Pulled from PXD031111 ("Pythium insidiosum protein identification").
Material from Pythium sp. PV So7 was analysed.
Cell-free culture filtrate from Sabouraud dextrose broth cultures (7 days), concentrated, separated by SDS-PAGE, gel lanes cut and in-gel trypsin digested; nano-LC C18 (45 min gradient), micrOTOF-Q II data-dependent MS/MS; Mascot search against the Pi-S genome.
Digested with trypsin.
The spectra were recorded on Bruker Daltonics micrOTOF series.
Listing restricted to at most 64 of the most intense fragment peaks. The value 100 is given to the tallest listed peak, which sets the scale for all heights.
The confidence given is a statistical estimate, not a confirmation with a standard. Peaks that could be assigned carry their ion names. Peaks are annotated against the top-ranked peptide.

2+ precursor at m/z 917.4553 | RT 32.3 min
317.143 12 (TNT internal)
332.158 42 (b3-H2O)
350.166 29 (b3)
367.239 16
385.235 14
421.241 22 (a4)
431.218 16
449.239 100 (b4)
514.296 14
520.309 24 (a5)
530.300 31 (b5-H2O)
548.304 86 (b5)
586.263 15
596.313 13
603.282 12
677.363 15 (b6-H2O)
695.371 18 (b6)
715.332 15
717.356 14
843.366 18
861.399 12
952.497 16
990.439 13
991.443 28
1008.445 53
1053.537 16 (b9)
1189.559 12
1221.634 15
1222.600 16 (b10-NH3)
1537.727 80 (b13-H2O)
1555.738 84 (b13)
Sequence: YSVVVFEQTWTNTLF (confidence 85%)
Modified residues: none
Elemental formula: C88H124N18O25
Precursor mass error: -1.3 ppm
Share of listed intensity explained: 66%
Cleavages seen: 6 of 14
Cleavage: one end was not made by the enzyme
Residues the ladder does not order: Y1-V3, E7-T9, W10-T13, L14-F15